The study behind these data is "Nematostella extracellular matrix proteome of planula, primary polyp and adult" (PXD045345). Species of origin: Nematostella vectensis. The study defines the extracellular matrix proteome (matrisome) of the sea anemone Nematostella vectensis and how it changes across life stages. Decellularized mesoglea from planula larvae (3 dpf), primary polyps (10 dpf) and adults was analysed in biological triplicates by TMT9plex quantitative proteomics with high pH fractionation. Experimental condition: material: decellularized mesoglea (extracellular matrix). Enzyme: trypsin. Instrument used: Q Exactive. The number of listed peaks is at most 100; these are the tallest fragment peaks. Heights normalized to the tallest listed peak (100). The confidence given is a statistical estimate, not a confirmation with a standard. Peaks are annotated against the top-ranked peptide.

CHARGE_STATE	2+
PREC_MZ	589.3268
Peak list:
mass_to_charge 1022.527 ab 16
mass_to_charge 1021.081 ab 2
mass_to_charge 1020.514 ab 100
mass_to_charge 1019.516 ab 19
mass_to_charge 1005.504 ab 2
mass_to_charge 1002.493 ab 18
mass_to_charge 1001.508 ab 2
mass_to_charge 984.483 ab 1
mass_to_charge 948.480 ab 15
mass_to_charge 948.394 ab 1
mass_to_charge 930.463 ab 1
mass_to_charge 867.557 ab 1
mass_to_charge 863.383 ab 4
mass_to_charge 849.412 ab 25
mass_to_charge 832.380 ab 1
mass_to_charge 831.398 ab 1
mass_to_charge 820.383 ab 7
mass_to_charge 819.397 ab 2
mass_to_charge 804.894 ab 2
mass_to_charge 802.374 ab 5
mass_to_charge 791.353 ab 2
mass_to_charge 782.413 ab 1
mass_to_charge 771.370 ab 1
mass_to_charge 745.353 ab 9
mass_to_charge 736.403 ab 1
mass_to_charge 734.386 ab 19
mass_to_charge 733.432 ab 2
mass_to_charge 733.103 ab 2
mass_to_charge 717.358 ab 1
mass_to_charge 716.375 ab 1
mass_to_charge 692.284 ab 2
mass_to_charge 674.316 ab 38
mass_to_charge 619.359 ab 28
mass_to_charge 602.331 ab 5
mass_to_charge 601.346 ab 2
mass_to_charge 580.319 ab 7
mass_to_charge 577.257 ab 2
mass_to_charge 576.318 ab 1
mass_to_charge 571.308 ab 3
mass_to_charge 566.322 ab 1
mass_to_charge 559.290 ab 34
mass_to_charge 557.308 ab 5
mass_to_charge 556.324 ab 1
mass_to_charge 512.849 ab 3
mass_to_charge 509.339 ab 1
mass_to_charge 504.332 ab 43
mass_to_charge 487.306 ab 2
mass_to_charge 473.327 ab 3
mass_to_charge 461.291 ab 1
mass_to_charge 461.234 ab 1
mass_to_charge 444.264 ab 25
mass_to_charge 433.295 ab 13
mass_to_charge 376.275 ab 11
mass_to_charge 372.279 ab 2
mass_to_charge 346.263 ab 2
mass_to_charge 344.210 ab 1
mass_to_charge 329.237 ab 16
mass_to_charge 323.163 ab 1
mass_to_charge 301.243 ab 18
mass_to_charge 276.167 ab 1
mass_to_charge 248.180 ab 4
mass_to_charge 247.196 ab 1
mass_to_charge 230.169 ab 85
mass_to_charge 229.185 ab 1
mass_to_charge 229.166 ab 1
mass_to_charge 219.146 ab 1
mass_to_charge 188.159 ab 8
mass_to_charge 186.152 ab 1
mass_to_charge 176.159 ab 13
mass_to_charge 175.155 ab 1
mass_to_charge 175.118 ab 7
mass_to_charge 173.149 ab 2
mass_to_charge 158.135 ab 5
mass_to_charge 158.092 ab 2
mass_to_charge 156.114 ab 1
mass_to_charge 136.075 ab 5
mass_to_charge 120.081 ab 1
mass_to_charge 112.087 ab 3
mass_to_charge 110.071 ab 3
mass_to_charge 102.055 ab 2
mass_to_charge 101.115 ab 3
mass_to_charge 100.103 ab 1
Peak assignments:
| m/z | ion |
|---|---|
| 376.28 | y1 |
| 433.30 | y2 |
| 504.33 | y3 |
| 619.36 | y4 |
| 734.39 | y5 |
| 849.41 | y6 |
| 329.24 | b1 |
| 444.26 | b2 |
| 559.29 | b3 |
| 674.32 | b4 |
| 745.35 | b5 |
| 802.37 | b6 |
| 487.31 | y3-NH3 |
| 601.35 | y4-H2O |
| 602.33 | y4-NH3 |
| 716.38 | y5-H2O |
| 717.36 | y5-NH3 |
| 831.40 | y6-H2O |
| 832.38 | y6-NH3 |
| 301.24 | a1 |
| 580.32 | precursor-H2O²⁺ |
| 230.17 | whole tag |
Ranking: {"[+229.1629]-VDDDAGK[+229.1629]": "99%"}
PTMs: a TMT 6/10/11-plex tag on the N-terminus and a TMT 6/10/11-plex tag on K7 | Precursor mass error: -0.1 ppm | Share of listed intensity explained: 56% | Order taken from the database: none